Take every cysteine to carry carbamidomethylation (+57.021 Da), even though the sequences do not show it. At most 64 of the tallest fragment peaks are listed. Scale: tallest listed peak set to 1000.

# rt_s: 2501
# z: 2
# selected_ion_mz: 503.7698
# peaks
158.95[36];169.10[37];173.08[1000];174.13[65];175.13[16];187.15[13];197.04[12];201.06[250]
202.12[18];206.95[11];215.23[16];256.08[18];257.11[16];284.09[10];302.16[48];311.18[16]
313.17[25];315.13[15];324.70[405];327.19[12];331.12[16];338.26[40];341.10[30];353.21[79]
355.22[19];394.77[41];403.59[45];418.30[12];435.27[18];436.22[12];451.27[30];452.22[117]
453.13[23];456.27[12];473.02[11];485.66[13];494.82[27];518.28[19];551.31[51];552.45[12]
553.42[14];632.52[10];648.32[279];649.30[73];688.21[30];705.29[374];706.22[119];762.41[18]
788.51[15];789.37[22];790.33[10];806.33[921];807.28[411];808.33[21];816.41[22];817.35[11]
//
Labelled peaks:
y2 338.26
y3 452.22
y4 551.31
y5 648.32
y5^2 324.70
y6 705.29
y6^2 353.21
y7 806.33
b2 201.06
b3 302.16
y7-NH3 789.37
y8-H2O^2 451.27
b4-H2O 341.10
a2 173.08
p-H2O^2 494.82
y3+i 453.13
y4+i 552.45
y5+i 649.30
y6+i 706.22
y7-NH3+i 790.33
y7+i 807.28
Peptide matches:
1) SITGPVNYR (confidence 99%)
Molecular formula: C44H71N13O14
Precursor mass error: +0.7 ppm
Bond coverage: 6 of 8
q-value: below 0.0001
From protein: ABC transporter, substrate-binding protein, family 5 (HMPREF0389_00804, D6GQ29)
Species: Filifactor alocis

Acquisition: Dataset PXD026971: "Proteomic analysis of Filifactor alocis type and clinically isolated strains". This one is from Filifactor alocis. Conditions of this sample: material: cells; medium: fastidious anaerobe agar; time: 3 days; extract: tryptic digest (PreOmics iST). Proteolytic enzyme: trypsin. Instrument and fragmentation method: Orbitrap Fusion, HCD. Fragment tolerance: 0.5 m/z.